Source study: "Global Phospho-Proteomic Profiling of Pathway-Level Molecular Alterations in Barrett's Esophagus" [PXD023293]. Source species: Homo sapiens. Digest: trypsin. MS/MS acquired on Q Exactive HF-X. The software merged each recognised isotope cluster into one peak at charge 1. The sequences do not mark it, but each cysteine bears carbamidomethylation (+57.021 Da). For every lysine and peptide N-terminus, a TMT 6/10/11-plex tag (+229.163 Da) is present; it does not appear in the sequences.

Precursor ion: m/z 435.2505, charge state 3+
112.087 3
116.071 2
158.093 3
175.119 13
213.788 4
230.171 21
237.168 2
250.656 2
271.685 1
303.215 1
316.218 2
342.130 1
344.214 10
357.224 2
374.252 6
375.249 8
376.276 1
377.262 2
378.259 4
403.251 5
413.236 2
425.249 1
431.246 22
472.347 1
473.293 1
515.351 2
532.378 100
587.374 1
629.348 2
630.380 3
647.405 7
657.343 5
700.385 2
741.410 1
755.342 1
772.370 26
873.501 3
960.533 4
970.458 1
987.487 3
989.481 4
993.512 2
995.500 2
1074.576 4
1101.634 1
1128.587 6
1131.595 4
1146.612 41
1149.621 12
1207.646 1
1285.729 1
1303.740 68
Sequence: NSPEDKR
Match confidence: 99%
Chemical formula: C49[13C]8H96N14[15N]2O18; Calculated monoisotopic mass: 1302.7298 Da; Precursor mass error: -0.1 ppm; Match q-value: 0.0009; Taxon: Homo sapiens; Order taken from the database: P3-E4
Annotation: y(1) at 175.119 | y(2) at 532.378 | y(3) at 647.405 | y(5) at 873.501 | y(6) at 960.533 | b(1) at 344.214 | b(2) at 431.246 | b(4) at 657.343 | b(5) at 772.370 | y(1)-NH3 at 158.093 | y(2)-NH3 at 515.351 | y(3)-NH3 at 630.380 | b(2)-H2O at 413.236 | b(5)-NH3 at 755.342 | a(1) at 316.218 | a(2) at 403.251 | a(4) at 629.348 | precursor at 1303.740 | int(PED) at 342.130 | int(DK) at 473.293 | immonium R-NH3 at 112.087 | cleaved tag at 230.171